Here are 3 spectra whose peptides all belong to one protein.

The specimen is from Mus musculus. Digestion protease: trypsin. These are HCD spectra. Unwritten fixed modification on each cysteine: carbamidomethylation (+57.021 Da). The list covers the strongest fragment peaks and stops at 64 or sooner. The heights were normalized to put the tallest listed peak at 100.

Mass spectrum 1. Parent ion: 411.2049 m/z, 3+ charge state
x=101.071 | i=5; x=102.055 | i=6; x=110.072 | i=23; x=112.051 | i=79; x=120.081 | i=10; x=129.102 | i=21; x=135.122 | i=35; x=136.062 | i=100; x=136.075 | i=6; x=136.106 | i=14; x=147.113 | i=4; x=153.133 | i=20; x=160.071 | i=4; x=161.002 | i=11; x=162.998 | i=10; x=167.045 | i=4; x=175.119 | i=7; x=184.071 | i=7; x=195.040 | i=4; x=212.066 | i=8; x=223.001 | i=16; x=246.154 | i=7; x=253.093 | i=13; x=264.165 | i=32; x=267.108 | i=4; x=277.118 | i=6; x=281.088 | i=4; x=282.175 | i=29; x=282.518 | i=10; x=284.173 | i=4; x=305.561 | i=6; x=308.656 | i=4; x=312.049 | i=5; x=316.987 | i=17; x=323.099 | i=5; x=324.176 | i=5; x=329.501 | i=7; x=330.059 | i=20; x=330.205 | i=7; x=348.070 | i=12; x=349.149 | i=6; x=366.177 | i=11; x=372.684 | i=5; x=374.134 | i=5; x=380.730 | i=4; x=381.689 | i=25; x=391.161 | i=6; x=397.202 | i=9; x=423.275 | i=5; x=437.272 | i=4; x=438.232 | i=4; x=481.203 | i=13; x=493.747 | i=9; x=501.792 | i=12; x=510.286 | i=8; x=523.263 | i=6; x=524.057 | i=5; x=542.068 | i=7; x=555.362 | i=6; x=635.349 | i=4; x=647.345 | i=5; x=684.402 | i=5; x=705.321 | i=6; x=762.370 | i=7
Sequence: NNQIDHIDEK[+6.0201]
Posterior probability: 0.99
Annotated peaks:
x=101.071 | i=5 | label=imm Q; x=102.055 | i=6 | label=imm E; x=110.072 | i=23 | label=imm H; x=112.051 | i=79 | label=unassigned; x=120.081 | i=10 | label=unassigned; x=129.102 | i=21 | label=unassigned; x=135.122 | i=35 | label=y_1-H2O; x=136.062 | i=100 | label=unassigned; x=136.075 | i=6 | label=unassigned; x=136.106 | i=14 | label=y_1-NH3; x=147.113 | i=4 | label=unassigned; x=153.133 | i=20 | label=y_1; x=160.071 | i=4 | label=unassigned; x=161.002 | i=11 | label=unassigned; x=162.998 | i=10 | label=unassigned; x=167.045 | i=4 | label=unassigned; x=175.119 | i=7 | label=unassigned; x=184.071 | i=7 | label=unassigned; x=195.040 | i=4 | label=unassigned; x=212.066 | i=8 | label=b_2-NH3; x=223.001 | i=16 | label=unassigned; x=246.154 | i=7 | label=unassigned; x=253.093 | i=13 | label=unassigned; x=264.165 | i=32 | label=y_2-H2O; x=267.108 | i=4 | label=unassigned; x=277.118 | i=6 | label=unassigned; x=281.088 | i=4 | label=unassigned; x=282.175 | i=29 | label=y_2; x=282.518 | i=10 | label=unassigned; x=284.173 | i=4 | label=unassigned; x=305.561 | i=6 | label=unassigned; x=308.656 | i=4 | label=unassigned; x=312.049 | i=5 | label=unassigned; x=316.987 | i=17 | label=unassigned; x=323.099 | i=5 | label=unassigned; x=324.176 | i=5 | label=y_5++; x=329.501 | i=7 | label=unassigned; x=330.059 | i=20 | label=unassigned; x=330.205 | i=7 | label=unassigned; x=348.070 | i=12 | label=unassigned; x=349.149 | i=6 | label=unassigned; x=366.177 | i=11 | label=internal IDH; x=372.684 | i=5 | label=y_6-H2O++; x=374.134 | i=5 | label=unassigned; x=380.730 | i=4 | label=unassigned; x=381.689 | i=25 | label=y_6++; x=391.161 | i=6 | label=unassigned; x=397.202 | i=9 | label=y_3; x=423.275 | i=5 | label=unassigned; x=437.272 | i=4 | label=unassigned; x=438.232 | i=4 | label=y_7++; x=481.203 | i=13 | label=internal DHID; x=493.747 | i=9 | label=y_8-NH3++; x=501.792 | i=12 | label=unassigned; x=510.286 | i=8 | label=y_4; x=523.263 | i=6 | label=unassigned; x=524.057 | i=5 | label=unassigned; x=542.068 | i=7 | label=unassigned; x=555.362 | i=6 | label=unassigned; x=635.349 | i=4 | label=unassigned; x=647.345 | i=5 | label=y_5; x=684.402 | i=5 | label=unassigned; x=705.321 | i=6 | label=unassigned; x=762.370 | i=7 | label=y_6

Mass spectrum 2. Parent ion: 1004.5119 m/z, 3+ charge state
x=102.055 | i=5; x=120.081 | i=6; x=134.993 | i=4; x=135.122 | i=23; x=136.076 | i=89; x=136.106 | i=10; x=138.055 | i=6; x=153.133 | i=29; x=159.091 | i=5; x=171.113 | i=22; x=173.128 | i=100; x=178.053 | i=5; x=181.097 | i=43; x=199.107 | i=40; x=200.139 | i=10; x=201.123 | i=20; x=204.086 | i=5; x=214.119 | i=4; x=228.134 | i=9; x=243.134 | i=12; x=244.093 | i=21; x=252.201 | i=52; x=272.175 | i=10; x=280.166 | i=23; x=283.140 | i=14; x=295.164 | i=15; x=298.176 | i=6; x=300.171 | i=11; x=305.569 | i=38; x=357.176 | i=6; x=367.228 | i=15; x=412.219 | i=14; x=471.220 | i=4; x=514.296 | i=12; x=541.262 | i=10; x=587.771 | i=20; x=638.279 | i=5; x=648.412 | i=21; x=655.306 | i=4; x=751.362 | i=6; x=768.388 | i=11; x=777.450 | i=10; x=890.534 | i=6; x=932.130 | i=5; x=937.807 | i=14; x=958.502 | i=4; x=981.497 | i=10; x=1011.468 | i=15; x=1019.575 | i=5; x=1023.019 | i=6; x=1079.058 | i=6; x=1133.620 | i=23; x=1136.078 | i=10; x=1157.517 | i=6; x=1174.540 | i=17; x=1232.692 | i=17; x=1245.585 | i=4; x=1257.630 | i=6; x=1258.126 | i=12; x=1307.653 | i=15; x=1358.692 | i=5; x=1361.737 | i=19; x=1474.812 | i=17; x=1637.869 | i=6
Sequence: SIPTVNENLENYYLEVNELEK[+6.0201]FDVK[+6.0201]
Posterior probability: 0.99
Annotated peaks:
x=102.055 | i=5 | label=imm E; x=120.081 | i=6 | label=imm F; x=134.993 | i=4 | label=unassigned; x=135.122 | i=23 | label=y_1-H2O; x=136.076 | i=89 | label=imm Y; x=136.106 | i=10 | label=y_1-NH3; x=138.055 | i=6 | label=unassigned; x=153.133 | i=29 | label=y_1; x=159.091 | i=5 | label=unassigned; x=171.113 | i=22 | label=internal PT-CO; x=173.128 | i=100 | label=a_2; x=178.053 | i=5 | label=unassigned; x=181.097 | i=43 | label=internal PT-H2O; x=199.107 | i=40 | label=internal PT; x=200.139 | i=10 | label=internal NL-CO; x=201.123 | i=20 | label=b_2; x=204.086 | i=5 | label=unassigned; x=214.119 | i=4 | label=internal VN; x=228.134 | i=9 | label=internal NL; x=243.134 | i=12 | label=internal LE; x=244.093 | i=21 | label=internal NE; x=252.201 | i=52 | label=y_2; x=272.175 | i=10 | label=unassigned; x=280.166 | i=23 | label=b_3-H2O; x=283.140 | i=14 | label=unassigned; x=295.164 | i=15 | label=unassigned; x=298.176 | i=6 | label=b_3; x=300.171 | i=11 | label=unassigned; x=305.569 | i=38 | label=unassigned; x=357.176 | i=6 | label=internal ENL; x=367.228 | i=15 | label=y_3; x=412.219 | i=14 | label=internal PTVN; x=471.220 | i=4 | label=internal NENL; x=514.296 | i=12 | label=y_4; x=541.262 | i=10 | label=internal PTVNE; x=587.771 | i=20 | label=unassigned; x=638.279 | i=5 | label=unassigned; x=648.412 | i=21 | label=y_5; x=655.306 | i=4 | label=internal PTVNEN; x=751.362 | i=6 | label=unassigned; x=768.388 | i=11 | label=unassigned; x=777.450 | i=10 | label=y_6; x=890.534 | i=6 | label=y_7; x=932.130 | i=5 | label=unassigned; x=937.807 | i=14 | label=y_23+++; x=958.502 | i=4 | label=unassigned; x=981.497 | i=10 | label=unassigned; x=1011.468 | i=15 | label=unassigned; x=1019.575 | i=5 | label=y_8; x=1023.019 | i=6 | label=unassigned; x=1079.058 | i=6 | label=y_17++; x=1133.620 | i=23 | label=y_9; x=1136.078 | i=10 | label=y_18++; x=1157.517 | i=6 | label=unassigned; x=1174.540 | i=17 | label=unassigned; x=1232.692 | i=17 | label=y_10; x=1245.585 | i=4 | label=unassigned; x=1257.630 | i=6 | label=y_20++; x=1258.126 | i=12 | label=y_20++ iso1; x=1307.653 | i=15 | label=unassigned; x=1358.692 | i=5 | label=unassigned; x=1361.737 | i=19 | label=y_11; x=1474.812 | i=17 | label=y_12; x=1637.869 | i=6 | label=y_13

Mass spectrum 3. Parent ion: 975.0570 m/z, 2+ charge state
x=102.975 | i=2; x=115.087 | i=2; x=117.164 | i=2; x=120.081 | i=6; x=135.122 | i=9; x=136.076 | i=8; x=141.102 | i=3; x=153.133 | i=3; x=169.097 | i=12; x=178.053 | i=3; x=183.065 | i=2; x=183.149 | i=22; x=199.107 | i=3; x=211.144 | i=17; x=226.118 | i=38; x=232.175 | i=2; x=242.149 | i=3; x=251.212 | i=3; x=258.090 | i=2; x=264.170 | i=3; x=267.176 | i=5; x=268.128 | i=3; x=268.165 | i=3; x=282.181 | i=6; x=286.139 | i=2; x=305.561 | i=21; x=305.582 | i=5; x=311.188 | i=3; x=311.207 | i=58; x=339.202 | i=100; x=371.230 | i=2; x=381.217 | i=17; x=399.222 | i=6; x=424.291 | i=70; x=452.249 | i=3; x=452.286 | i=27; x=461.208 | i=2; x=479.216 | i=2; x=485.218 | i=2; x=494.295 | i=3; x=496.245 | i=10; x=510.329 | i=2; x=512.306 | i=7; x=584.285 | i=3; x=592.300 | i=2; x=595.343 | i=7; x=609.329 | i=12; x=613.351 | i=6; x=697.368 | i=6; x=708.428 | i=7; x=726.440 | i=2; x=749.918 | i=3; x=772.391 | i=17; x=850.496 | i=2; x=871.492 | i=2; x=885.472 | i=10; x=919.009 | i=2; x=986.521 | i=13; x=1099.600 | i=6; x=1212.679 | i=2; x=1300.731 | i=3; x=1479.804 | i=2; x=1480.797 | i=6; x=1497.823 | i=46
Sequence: LPAGLPTSLLTLYLDNNK[+6.0201]
Posterior probability: 0.99
Annotated peaks:
x=102.975 | i=2 | label=unassigned; x=115.087 | i=2 | label=unassigned; x=117.164 | i=2 | label=unassigned; x=120.081 | i=6 | label=unassigned; x=135.122 | i=9 | label=y_1-H2O; x=136.076 | i=8 | label=imm Y; x=141.102 | i=3 | label=internal PA-CO; x=153.133 | i=3 | label=y_1; x=169.097 | i=12 | label=internal PA; x=178.053 | i=3 | label=unassigned; x=183.065 | i=2 | label=unassigned; x=183.149 | i=22 | label=a_2; x=199.107 | i=3 | label=internal PT; x=211.144 | i=17 | label=b_2; x=226.118 | i=38 | label=internal PAG; x=232.175 | i=2 | label=unassigned; x=242.149 | i=3 | label=internal AGL; x=251.212 | i=3 | label=unassigned; x=258.090 | i=2 | label=unassigned; x=264.170 | i=3 | label=b_3-H2O; x=267.176 | i=5 | label=y_2; x=268.128 | i=3 | label=internal PTS-H2O; x=268.165 | i=3 | label=internal GLP; x=282.181 | i=6 | label=b_3; x=286.139 | i=2 | label=internal PTS; x=305.561 | i=21 | label=unassigned; x=305.582 | i=5 | label=unassigned; x=311.188 | i=3 | label=unassigned; x=311.207 | i=58 | label=a_4; x=339.202 | i=100 | label=b_4; x=371.230 | i=2 | label=unassigned; x=381.217 | i=17 | label=y_3; x=399.222 | i=6 | label=internal LPTS; x=424.291 | i=70 | label=a_5; x=452.249 | i=3 | label=unassigned; x=452.286 | i=27 | label=b_5; x=461.208 | i=2 | label=unassigned; x=479.216 | i=2 | label=y_4-NH3; x=485.218 | i=2 | label=unassigned; x=494.295 | i=3 | label=unassigned; x=496.245 | i=10 | label=y_4; x=510.329 | i=2 | label=unassigned; x=512.306 | i=7 | label=internal PTSLL; x=584.285 | i=3 | label=unassigned; x=592.300 | i=2 | label=y_5-NH3; x=595.343 | i=7 | label=unassigned; x=609.329 | i=12 | label=y_5; x=613.351 | i=6 | label=internal PTSLLT; x=697.368 | i=6 | label=unassigned; x=708.428 | i=7 | label=unassigned; x=726.440 | i=2 | label=unassigned; x=749.918 | i=3 | label=unassigned; x=772.391 | i=17 | label=y_6; x=850.496 | i=2 | label=b_9; x=871.492 | i=2 | label=unassigned; x=885.472 | i=10 | label=y_7; x=919.009 | i=2 | label=unassigned; x=986.521 | i=13 | label=y_8; x=1099.600 | i=6 | label=y_9; x=1212.679 | i=2 | label=y_10; x=1300.731 | i=3 | label=unassigned; x=1479.804 | i=2 | label=y_13-H2O; x=1480.797 | i=6 | label=y_13-NH3; x=1497.823 | i=46 | label=y_13

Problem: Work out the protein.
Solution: Lumican (Lum, P51885).

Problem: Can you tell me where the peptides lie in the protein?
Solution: NNQIDHIDEK (75-84), LPAGLPTSLLTLYLDNNK (199-216), SIPTVNENLENYYLEVNELEKFDVK (268-292).

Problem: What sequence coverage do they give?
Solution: The covered part amounts to 53 of 338 residues (16%).